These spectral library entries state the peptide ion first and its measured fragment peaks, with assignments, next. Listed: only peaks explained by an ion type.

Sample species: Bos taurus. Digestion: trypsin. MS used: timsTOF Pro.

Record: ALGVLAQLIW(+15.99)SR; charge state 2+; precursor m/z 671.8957
[
242.152 / 2.74 "b3"
262.149 / 14.23 "y2"
270.183 / 7.57 "int LGV"
313.189 / 3.52 "int LAQ"
341.224 / 55.08 "b4"
383.266 / 9.01 "int LGVL"
412.254 / 12.14 "int VLAQ"
447.194 / 6.79 "y3-NH3"
454.298 / 9.92 "b5"
464.227 / 11.36 "y3"
525.338 / 7.18 "b6"
551.328 / 9.79 "y9(2+)"
577.309 / 17.10 "y4"
636.370 / 2.87 "y11(2+)"
653.393 / 3.66 "b7"
662.887 / 22.58 "prec-H2O(2+)"
690.389 / 10.31 "y5"
766.483 / 7.44 "b8"
801.439 / 4.31 "y6-NH3"
818.450 / 42.04 "y6"
872.450 / 2.74 "y7-NH3"
879.567 / 8.09 "b9"
889.486 / 100.00 "y7"
1002.572 / 95.41 "y8"
1158.664 / 24.02 "y10"
]
Assignment confidence: probable

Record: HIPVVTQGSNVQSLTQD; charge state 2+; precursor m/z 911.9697
[
262.101 / 10.95 "y2"
363.150 / 100.00 "y3"
430.225 / 9.36 "int QSLT"
447.269 / 22.85 "b4"
546.340 / 21.74 "b5"
563.263 / 36.49 "y5"
647.390 / 9.20 "b6"
665.351 / 36.49 "b13-H2O(2+)"
674.348 / 25.23 "b13(2+)"
691.331 / 37.44 "y6"
722.394 / 29.67 "b14-NH3(2+)"
772.416 / 16.19 "b15-H2O(2+)"
781.422 / 22.37 "b15(2+)"
836.950 / 19.84 "b16-NH3(2+)"
903.467 / 28.89 "prec-NH3(2+)"
1260.658 / 16.51 "b12"
]
Assignment confidence: confident